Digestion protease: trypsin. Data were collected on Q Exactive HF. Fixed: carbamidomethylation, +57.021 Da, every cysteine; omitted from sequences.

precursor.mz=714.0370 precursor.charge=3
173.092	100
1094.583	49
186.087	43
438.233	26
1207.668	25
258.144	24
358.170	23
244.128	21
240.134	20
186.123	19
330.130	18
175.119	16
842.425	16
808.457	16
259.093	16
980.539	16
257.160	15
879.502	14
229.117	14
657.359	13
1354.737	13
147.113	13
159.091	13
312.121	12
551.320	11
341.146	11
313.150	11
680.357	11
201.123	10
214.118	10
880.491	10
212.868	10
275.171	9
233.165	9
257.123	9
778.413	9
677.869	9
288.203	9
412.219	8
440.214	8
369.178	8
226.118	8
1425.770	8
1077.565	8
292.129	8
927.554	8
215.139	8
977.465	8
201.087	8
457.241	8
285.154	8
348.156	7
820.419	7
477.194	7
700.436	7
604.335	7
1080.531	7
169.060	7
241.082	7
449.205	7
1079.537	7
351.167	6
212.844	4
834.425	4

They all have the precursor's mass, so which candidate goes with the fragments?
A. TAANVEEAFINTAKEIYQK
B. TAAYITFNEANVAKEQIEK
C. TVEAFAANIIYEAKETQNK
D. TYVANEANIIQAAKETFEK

(A)
Tally of matched b and y ions: 19 for A, 3 for B, 2 for C and 1 for D.

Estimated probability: 99%
Marked peaks:
173.092 b2
1094.583 y9
186.087 internal-AN
438.233 y3
1207.668 y10
258.144 y2-NH3
358.170 b4
244.128 b3
186.123 internal-NV-CO
330.130 internal-EEA
842.425 y14^2+
808.457 y6
259.093 internal-EE
980.539 y8
257.160 y2-H2O
879.502 y7
229.117 internal-VE
1354.737 y11
147.113 y1
312.121 internal-EEA-H2O
551.320 y4
341.146 b4-NH3
680.357 y5
201.123 internal-VE-CO
214.118 internal-NV
275.171 y2
257.123 internal-AAN
677.869 y11^2+
440.214 b5-NH3
226.118 b3-H2O
1425.770 y12
1077.565 y9-NH3
292.129 internal-YQ
201.087 internal-EA
457.241 b5
285.154 internal-ANV
348.156 internal-EAF
477.194 internal-EEAF
604.335 y10^2+
241.082 internal-EE-H2O